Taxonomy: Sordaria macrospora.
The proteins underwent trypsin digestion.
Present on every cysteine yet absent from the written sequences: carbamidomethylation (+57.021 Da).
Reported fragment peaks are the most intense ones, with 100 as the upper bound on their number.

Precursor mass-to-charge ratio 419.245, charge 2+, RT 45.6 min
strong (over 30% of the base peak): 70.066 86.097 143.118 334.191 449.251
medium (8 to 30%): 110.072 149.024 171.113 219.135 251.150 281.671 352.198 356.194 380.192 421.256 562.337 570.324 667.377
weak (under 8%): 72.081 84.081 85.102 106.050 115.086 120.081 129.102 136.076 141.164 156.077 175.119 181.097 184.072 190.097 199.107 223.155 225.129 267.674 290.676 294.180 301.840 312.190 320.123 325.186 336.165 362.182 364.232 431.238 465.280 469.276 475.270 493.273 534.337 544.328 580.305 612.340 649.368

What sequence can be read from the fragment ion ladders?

The precursor's neutral mass is 836.475 Da, given m/z 419.245 and charge 2+.

Series: y; read from: C-terminus; start: water plus a proton (19.018):
y1 106.050: +87.032 = S
y2 219.135: +113.085 = L/I
y3 356.194: +137.059 = H
y4 469.276: +113.082 = L/I
y5 570.324: +101.048 = T
y6 667.377: +97.053 = P
Between the last y ion and the whole peptide (MH+): 170.11 = a gap, perhaps A + V, or G + L/I

Together the steps give [170.11]PTLHLS, with each open stretch written as its mass. I and L are not distinguished.

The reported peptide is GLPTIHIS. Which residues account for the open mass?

The gap of 170.11 is GL, calculated 170.106.
The whole peptide comes to 836.476 Da, against 836.475 measured.

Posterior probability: 99%
What each peak is: P immonium at 70.066 | L/I immonium at 86.097 | y1 at 106.050 | H immonium at 110.072 | a2 at 143.118 | b2 at 171.113 | internal-PT-H2O at 181.097 | internal-PT at 199.107 | y2 at 219.135 | internal-IH-CO at 223.155 | internal-IH at 251.150 | internal-LPT-H2O at 294.180 | internal-LPT at 312.190 | y6-H2O++ at 325.186 | y6++ at 334.191 | internal-TIH at 352.198 | y3 at 356.194 | internal-IHI at 364.232 | internal-PTIH at 449.251 | internal-TIHI at 465.280 | y4 at 469.276 | internal-PTIHI at 562.337 | y5 at 570.324 | y6-H2O at 649.368 | y6 at 667.377